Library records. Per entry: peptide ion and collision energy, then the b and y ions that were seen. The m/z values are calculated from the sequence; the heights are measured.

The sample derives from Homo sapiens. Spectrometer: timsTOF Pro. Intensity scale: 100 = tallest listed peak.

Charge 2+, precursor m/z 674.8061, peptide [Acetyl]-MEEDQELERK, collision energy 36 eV
432.2565 / 35 "y3"
545.3406 / 48 "y4"
547.1705 / 68 "b4"
674.3832 / 52 "y5"
802.4418 / 52 "y6"
804.2716 / 57 "b6"
917.3557 / 26 "b7"
917.4687 / 100 "y7"
1175.5538 / 22 "y9"
1202.4994 / 6 "b9"

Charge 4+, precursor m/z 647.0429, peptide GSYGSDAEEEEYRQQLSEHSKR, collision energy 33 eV
303.2139 / 92 "y2"
634.8445 / 100 "y10 2+"
716.3762 / 91 "y11 2+"
845.4188 / 50 "y13 2+"
856.4636 / 79 "y7"
909.9401 / 82 "y14 2+"
974.4614 / 70 "y15 2+"
984.5221 / 45 "y8"

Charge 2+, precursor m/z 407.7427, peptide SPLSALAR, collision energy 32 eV
246.1561 / 24 "y2"
359.2401 / 24 "y3"
430.2773 / 12 "y4"
517.3093 / 100 "y5"
630.3933 / 22 "y6"
640.3665 / 13 "b7"
727.4461 / 14 "y7"

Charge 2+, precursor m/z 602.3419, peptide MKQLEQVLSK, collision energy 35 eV
388.2013 / 34 "b3"
703.3985 / 60 "y6"
816.4825 / 100 "y7"
944.5411 / 17 "y8"
970.5390 / 6 "b8"
1072.6361 / 39 "y9"

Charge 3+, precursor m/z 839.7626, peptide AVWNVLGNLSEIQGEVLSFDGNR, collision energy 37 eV
289.1619 / 100 "y2"
346.1833 / 81 "y3"
454.2352 / 68 "y8 2+"
471.2350 / 53 "b4"
570.3035 / 52 "b5"
608.2787 / 63 "y5"
611.2966 / 65 "y11 2+"
667.8386 / 85 "y12 2+"
683.3875 / 52 "b6"
695.3107 / 37 "y6"
740.4090 / 45 "b7"
808.3948 / 77 "y7"
854.4519 / 52 "b8"
907.4632 / 39 "y8"
917.9501 / 80 "y17 2+"
967.5359 / 60 "b9"
1093.5272 / 42 "y10"
1183.6106 / 28 "b11"
1221.5858 / 48 "y11"
1296.6947 / 53 "b12"
1334.6699 / 15 "y12"

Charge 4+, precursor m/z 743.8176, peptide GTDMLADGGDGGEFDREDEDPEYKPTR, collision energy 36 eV
274.1034 / 74 "b3"
373.2194 / 100 "y3"
445.7402 / 70 "y7 2+"
501.3144 / 50 "y4"
589.2650 / 22 "b6"
664.3777 / 42 "y5"
890.4730 / 51 "y7"
933.3618 / 7 "b10"
991.9399 / 55 "y16 2+"
1005.5000 / 14 "y8"
1020.4507 / 49 "y17 2+"
1077.9641 / 66 "y18 2+"
1134.9856 / 76 "y20 2+"
1192.4991 / 69 "y21 2+"
1323.5157 / 62 "b14"

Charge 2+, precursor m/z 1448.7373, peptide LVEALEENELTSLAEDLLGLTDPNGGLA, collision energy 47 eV
528.2776 / 56 "y6"
643.3046 / 9 "y7"
655.3661 / 62 "b6"
744.3522 / 58 "y8"
784.4087 / 42 "b7"
857.4363 / 10 "y9"
898.4517 / 88 "b8"
914.4578 / 32 "y10"
1027.4943 / 57 "b9"
1027.5419 / 50 "y11"
1140.5782 / 68 "b10"
1241.6260 / 100 "b11"
1441.7421 / 50 "b13"
1655.8486 / 23 "y17"

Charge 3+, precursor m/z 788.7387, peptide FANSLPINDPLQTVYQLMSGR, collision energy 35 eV
333.1557 / 88 "b3"
420.1878 / 75 "b4"
450.2129 / 64 "y4"
477.2473 / 93 "y8 2+"
533.2719 / 75 "b5"
563.2970 / 82 "y5"
591.8004 / 92 "y10 2+"
630.3246 / 75 "b6"
691.3556 / 100 "y6"
696.8688 / 71 "y12 2+"
743.4086 / 46 "b7"
754.3823 / 94 "y13 2+"
854.4189 / 90 "y7"
916.4722 / 56 "y16 2+"
953.4873 / 78 "y8"
972.4785 / 80 "b9"
1054.5350 / 39 "y9"
1182.5936 / 62 "y10"
1295.6776 / 79 "y11"

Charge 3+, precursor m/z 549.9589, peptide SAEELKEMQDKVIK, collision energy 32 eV
260.1969 / 58 "y2"
487.3603 / 69 "y4"
559.8156 / 68 "y9 2+"
602.3872 / 81 "y5"
616.3575 / 57 "y10 2+"
680.8788 / 67 "y11 2+"
730.4457 / 50 "y6"
745.4001 / 100 "y12 2+"
861.4863 / 64 "y7"
918.4237 / 64 "b8"
990.5289 / 43 "y8"
1118.6238 / 56 "y9"

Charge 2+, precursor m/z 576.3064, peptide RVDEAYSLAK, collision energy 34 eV
331.2340 / 96 "y3"
371.2037 / 64 "b3"
418.2660 / 56 "y4"
571.2834 / 100 "b5"
652.3665 / 39 "y6"
734.3468 / 84 "b6"
821.3788 / 56 "b7"
896.4360 / 31 "y8"
934.4629 / 78 "b8"
995.5044 / 42 "y9"
1005.5000 / 43 "b9"

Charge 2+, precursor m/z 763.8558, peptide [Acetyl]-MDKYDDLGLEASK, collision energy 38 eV
234.1448 / 100 "y2"
417.1802 / 54 "b3"
434.2245 / 37 "y4"
547.3086 / 20 "y5"
580.2436 / 28 "b4"
604.3301 / 24 "y6"
695.2705 / 60 "b5"
717.4141 / 31 "y7"
810.2974 / 27 "b6"
832.4411 / 41 "y8"
947.4680 / 11 "y9"
980.4030 / 25 "b8"
1110.5314 / 19 "y10"
1222.5297 / 13 "b10"
1238.6263 / 19 "y11"
1353.6532 / 22 "y12"

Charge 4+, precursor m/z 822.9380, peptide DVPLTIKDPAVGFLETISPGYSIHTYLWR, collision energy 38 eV
474.2823 / 28 "y3"
526.2872 / 39 "b5"
603.8401 / 36 "b12 2+"
637.3456 / 19 "y4"
639.3712 / 45 "b6"
677.3743 / 39 "b13 2+"
696.8566 / 42 "y11 2+"
738.3933 / 22 "y5"
740.3726 / 50 "y12 2+"
796.9146 / 40 "y13 2+"
847.4385 / 43 "y14 2+"
875.4523 / 23 "y6"
882.4931 / 36 "b8"
911.9598 / 100 "y15 2+"
968.5018 / 33 "y16 2+"
988.5363 / 13 "y7"
997.5459 / 15 "b19 2+"
1075.5684 / 15 "y8"
1149.6514 / 27 "b11"
1206.6729 / 20 "b12"
1295.6531 / 40 "y10"
1326.6996 / 37 "b25 2+"
1353.7413 / 4 "b13"
1392.7059 / 24 "y11"